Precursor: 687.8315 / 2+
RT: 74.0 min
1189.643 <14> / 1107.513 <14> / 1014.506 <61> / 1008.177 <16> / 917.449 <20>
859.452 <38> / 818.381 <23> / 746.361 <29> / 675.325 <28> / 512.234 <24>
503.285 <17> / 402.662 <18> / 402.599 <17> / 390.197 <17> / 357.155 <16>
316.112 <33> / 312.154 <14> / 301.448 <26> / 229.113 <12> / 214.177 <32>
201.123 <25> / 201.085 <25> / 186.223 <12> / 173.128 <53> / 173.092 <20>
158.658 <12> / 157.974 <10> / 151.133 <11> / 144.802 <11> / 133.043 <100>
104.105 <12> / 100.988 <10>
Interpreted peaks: 390.197 y(3) | 503.285 y(4) | 818.381 y(7) | 917.449 y(8) | 1014.506 y(9) | 201.123 b(2) | 173.128 a(2) | 312.154 PVD internal | 357.155 C[+57.0215]PV internal | 512.234 PVDEA internal | 133.043 immonium C(cam)
Peptide call: SLC[+57.0215]PVDEAINEK
P(correct): 99%
Modifications: carbamidomethylation on C3 | Monoisotopic mass: 1373.6497 Da | Intensity explained: 48% | Protein match: Resistin (RETN, A0A8D0PLF8) | Taxon: Sus scrofa | Measured neutral mass: 1373.648 Da | Order taken from the database: S1-L2, D6-A8, N10-K12
Further peaks fit a co-eluting peptide: AEDSLLAADEAAAK (2+), giving 201.085 b(2) | 316.112 b(3) | 675.325 y(7) | 746.361 y(8) | 859.452 y(9)

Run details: Sample organism: Sus scrofa domesticus. enzyme=trypsin. Recorded with HCD fragmentation (instrument: Q Exactive HF).